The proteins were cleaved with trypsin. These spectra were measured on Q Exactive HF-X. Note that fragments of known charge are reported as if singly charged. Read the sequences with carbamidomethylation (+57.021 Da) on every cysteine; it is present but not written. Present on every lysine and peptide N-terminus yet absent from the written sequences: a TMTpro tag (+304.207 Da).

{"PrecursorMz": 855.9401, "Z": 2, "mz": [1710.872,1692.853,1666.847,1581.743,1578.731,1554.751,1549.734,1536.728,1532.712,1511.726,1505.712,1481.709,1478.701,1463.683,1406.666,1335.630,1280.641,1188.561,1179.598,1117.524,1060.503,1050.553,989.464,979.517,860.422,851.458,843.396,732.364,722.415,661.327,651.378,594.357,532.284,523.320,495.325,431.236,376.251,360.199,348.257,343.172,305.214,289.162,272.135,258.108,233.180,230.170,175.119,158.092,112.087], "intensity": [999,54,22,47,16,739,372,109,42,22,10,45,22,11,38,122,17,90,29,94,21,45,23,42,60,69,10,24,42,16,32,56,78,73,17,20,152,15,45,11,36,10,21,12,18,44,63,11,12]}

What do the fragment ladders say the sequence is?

With a charge of 2+, the precursor at m/z 855.9401 amounts to 1709.866 Da as a neutral molecule.

y series, C-terminal end first, starting from the mass of water plus a proton (19.018):
y1 175.119: +156.101 = R
y2 289.162: +114.043 = N
y3 360.199: +71.037 = A
y4 431.236: +71.037 = A
y5 532.284: +101.048 = T
y6 661.327: +129.043 = E
y7 732.364: +71.037 = A
y8 860.422: +128.058 = Q
y9 989.464: +129.042 = E
y10 1060.503: +71.039 = A
y11 1117.524: +57.021 = G
y12 1188.561: +71.037 = A
y13 1335.630: +147.069 = F
Whole peptide (MH+) minus the last y ion: 375.24 = A with the terminal +304.21

b series from the N-terminal end, starting value H+ (1.007):
b1 376.251: +375.244 = A with the terminal +304.21
b2 523.320: +147.069 = F
b3 594.357: +71.037 = A
b4 651.378: +57.021 = G
b5 722.415: +71.037 = A
b6 851.458: +129.043 = E
b7 979.517: +128.059 = Q
b8 1050.553: +71.036 = A
b9 1179.598: +129.045 = E
b10 1280.641: +101.043 = T

The peptide matched here is AFAGAEQAETAANR; its mass is calculated as 1709.866 Da.

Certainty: confident, 99%
Explained peaks: imm R-NH3 at 112.087, y1-NH3 at 158.092, y1 at 175.119, int GAE at 258.108, y2-NH3 at 272.135, y2 at 289.162, whole tag at 305.214, y3-NH3 at 343.172, a1 at 348.257, y3 at 360.199, b1 at 376.251, y4 at 431.236, a2 at 495.325, b2 at 523.320, y5 at 532.284, b3 at 594.357, b4 at 651.378, y6 at 661.327, b5 at 722.415, y7 at 732.364, y8-NH3 at 843.396, b6 at 851.458, y8 at 860.422, b7 at 979.517, y9 at 989.464, b8 at 1050.553, y10 at 1060.503, y11 at 1117.524, b9 at 1179.598, y12 at 1188.561, b10 at 1280.641, y13 at 1335.630, p at 1710.872